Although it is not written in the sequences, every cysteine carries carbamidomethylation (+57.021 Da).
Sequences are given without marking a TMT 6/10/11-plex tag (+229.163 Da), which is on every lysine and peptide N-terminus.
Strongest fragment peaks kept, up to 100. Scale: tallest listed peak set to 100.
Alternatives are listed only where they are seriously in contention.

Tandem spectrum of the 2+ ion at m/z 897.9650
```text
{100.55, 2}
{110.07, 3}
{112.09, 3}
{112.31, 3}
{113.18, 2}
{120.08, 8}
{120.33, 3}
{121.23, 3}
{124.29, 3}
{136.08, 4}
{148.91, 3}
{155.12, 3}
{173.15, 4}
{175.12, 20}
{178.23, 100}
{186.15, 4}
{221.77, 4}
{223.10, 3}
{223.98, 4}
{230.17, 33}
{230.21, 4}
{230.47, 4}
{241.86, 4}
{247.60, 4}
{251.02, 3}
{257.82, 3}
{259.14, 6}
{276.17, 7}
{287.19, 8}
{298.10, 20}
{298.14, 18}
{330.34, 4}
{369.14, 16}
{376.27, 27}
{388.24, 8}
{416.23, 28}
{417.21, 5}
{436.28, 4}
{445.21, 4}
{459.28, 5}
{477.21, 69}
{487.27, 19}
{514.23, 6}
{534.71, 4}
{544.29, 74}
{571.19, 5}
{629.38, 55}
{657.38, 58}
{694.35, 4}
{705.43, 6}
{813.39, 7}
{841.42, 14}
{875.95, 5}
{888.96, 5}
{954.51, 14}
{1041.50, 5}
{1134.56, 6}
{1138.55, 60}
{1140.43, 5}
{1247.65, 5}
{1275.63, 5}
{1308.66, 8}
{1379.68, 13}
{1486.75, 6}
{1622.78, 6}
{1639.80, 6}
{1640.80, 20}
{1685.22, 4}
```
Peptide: GEAGIPAEFSIW(diox)TR (confidence 0.90)
Modified residues: dioxidation on W12
Formula: C78[13C]4H124N19[15N]O25
Theoretical neutral mass: 1793.9151 Da
Precursor error: +0.2 ppm
Intensity explained: 60%
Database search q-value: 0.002
Precursor neutral mass: 1793.915 Da
Order not shown by the fragments: A7-E8, S10-W12
Fragment annotation:
  112.09 immonium R-NH3
  120.08 immonium F
  175.12 y1
  230.17 tag ion
  259.14 y2-NH3
  276.17 y2
  287.19 b1
  298.14 int PAE
  388.24 a2
  416.23 b2
  445.21 int PAEF
  459.28 a3
  477.21 y3-NH3
  487.27 b3
  544.29 b4
  629.38 a5
  657.38 b5
  694.35 y5
  841.42 y6
  888.96 precursor-H2O²⁺
  954.51 b8
  1041.50 y8
  1138.55 y9
  1308.66 y11

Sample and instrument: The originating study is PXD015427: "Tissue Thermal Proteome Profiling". Organism of origin: Rattus norvegicus. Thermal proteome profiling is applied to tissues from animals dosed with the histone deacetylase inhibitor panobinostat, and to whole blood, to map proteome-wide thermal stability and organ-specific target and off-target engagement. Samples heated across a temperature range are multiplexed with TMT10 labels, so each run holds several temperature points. Enzyme: trypsin. Fragment spectra were generated by HCD and measured on Q Exactive.